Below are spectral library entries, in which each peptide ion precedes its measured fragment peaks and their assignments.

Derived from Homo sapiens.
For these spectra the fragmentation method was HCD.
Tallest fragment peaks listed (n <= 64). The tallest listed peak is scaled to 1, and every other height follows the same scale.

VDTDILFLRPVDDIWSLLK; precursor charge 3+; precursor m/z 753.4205
857.998:1.000 y14++
801.456:0.790 y13++
1022.581:0.639 y17++
215.103:0.629 b2
1080.092:0.514 y18++
914.539:0.447 y15++
187.108:0.384 a2
260.197:0.339 y2
169.097:0.294
431.176:0.280 b4
727.922:0.276 y12++
972.051:0.275 y16++
159.092:0.267 imm W
129.103:0.246 y1-H2O
130.065:0.240
147.113:0.234 y1
1185.652:0.214 y10
460.314:0.204 y4
671.878:0.199
1071.089:0.193 y18-H2O++
332.109:0.187 internal-DTD
956.526:0.186
413.167:0.175 b4-H2O
671.384:0.164 y11++
217.082:0.158 internal-DT
874.505:0.155 y7
130.086:0.152 y1-NH3
445.192:0.150 internal-DTDI
201.123:0.137 internal-SL
759.474:0.133 y6
314.099:0.133 internal-DTD-H2O
1455.807:0.133
330.165:0.130 internal-TDI
1069.601:0.124
373.280:0.118 y3
1342.720:0.112
544.260:0.104 b5
120.081:0.103 imm F
427.181:0.100 internal-PVDD
1285.679:0.093
646.390:0.091 y5
516.267:0.090 a5
316.151:0.089 b3
199.072:0.087 internal-DT-H2O
843.433:0.084
540.269:0.081 internal-PVDDI
530.346:0.076 internal-LFLR
672.370:0.074
1324.708:0.072
1195.651:0.070
558.281:0.066
498.260:0.064
526.252:0.061 b5-H2O
900.441:0.060
298.140:0.059 b3-H2O
1074.576:0.059
229.118:0.058 internal-DI
261.160:0.057 internal-LF
663.360:0.057
1400.715:0.057
1398.750:0.055
173.128:0.055 internal-SL-CO
417.202:0.054
242.186:0.054 y2-H2O
How sure: very high, 99%

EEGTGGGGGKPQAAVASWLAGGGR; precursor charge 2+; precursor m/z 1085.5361
1340.706:1.000 y14
1076.531:0.605 parent-H2O++
956.491:0.235 y22++
874.451:0.227 y9
830.362:0.158 b10
417.221:0.146 y5
346.182:0.125 y4
1115.605:0.121 y12
803.413:0.114 y8
973.514:0.110 y10
1044.549:0.108 y11
129.102:0.102
530.304:0.096 y6
684.255:0.087 b9-H2O
414.210:0.082
877.458:0.077 y20++
716.386:0.074 y7
627.237:0.069 b8-H2O
572.279:0.068
1067.519:0.066
1021.021:0.054 y23++
812.352:0.050 b10-H2O
1468.806:0.046 y15
794.334:0.045
666.249:0.044
570.215:0.043 b7-H2O
927.982:0.042 y21++
848.950:0.042 y19++
1753.866:0.041 b19
1296.615:0.040 b15
552.206:0.038
513.197:0.025 b6-H2O
670.857:0.025 y14++
1323.690:0.025 y14-NH3
820.435:0.025 y18++
1367.659:0.023 b16
1824.865:0.023 b20
186.124:0.022 internal-GK
1055.472:0.022 b12
357.187:0.022
515.254:0.021
734.901:0.020 y15++
226.119:0.019 internal-PQ
506.191:0.019
1526.838:0.019 y16 M+1
1525.834:0.018 y16
1126.516:0.018 b13
609.221:0.018
438.163:0.018
289.161:0.018 y3
1110.603:0.017
495.183:0.017
830.206:0.017
1922.418:0.016
396.199:0.016
369.152:0.016
2126.798:0.016
791.922:0.016 y17++
1018.008:0.016
381.139:0.016
947.504:0.015 y22-H2O++
300.167:0.015 internal-GGGK
1243.632:0.015 y13
387.161:0.013
How sure: very high, 99%

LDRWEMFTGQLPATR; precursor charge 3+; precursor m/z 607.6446
444.259:1.000 y4
120.082:0.298 imm F
742.425:0.238 y7
557.344:0.231 y5
700.345:0.155 b5
831.384:0.150 b6
175.120:0.134 y1
222.633:0.108 y4++
978.456:0.103 b7
552.337:0.101
427.232:0.100 y4-NH3
843.471:0.091 y8
551.333:0.089
347.205:0.085 y3
685.401:0.083 y6
186.089:0.081 internal-GQ
249.124:0.058 internal-FT
950.461:0.056 a7
1264.585:0.049 b10
159.092:0.047 imm W
287.137:0.047 internal-TGQ
672.350:0.042 a5
159.077:0.041 internal-TG
259.141:0.040 y2-NH3
277.119:0.039
276.168:0.037 y2
136.076:0.037
130.066:0.036
385.222:0.035 b3
668.380:0.035 y6-NH3
725.398:0.034 y7-NH3
251.123:0.033
803.390:0.032 a6
169.098:0.032 internal-PA
169.062:0.031
133.087:0.029
270.147:0.029 internal-PAT
176.106:0.028
233.166:0.028
378.197:0.028
141.103:0.027 internal-PA-CO
158.093:0.027 y1-NH3
543.362:0.026
221.129:0.026 internal-FT-CO
802.398:0.025
571.305:0.024 b4
426.245:0.024 y4-H2O
587.258:0.024 internal-DRWE
718.292:0.022
568.278:0.022
1118.500:0.022
1236.597:0.022 a10
219.115:0.021
560.260:0.020
110.072:0.020
129.066:0.020
1079.509:0.019 b8
197.130:0.019
847.411:0.019
472.232:0.019 internal-RWE
568.773:0.019
623.792:0.019 b10-H2O++
231.114:0.019 internal-FT-H2O
316.131:0.019 internal-WE
How sure: very high, 99%